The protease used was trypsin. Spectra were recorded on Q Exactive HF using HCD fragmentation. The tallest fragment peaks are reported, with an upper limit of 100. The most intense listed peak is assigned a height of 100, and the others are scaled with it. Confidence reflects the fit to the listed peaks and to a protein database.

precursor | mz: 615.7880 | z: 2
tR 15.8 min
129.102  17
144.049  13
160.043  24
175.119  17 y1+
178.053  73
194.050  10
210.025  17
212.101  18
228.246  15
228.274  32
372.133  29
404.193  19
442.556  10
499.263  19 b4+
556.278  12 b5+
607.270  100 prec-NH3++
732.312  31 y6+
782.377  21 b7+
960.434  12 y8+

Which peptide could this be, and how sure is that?
RNVEGPEC[+57.0215]NR
Confidence in the match: very strong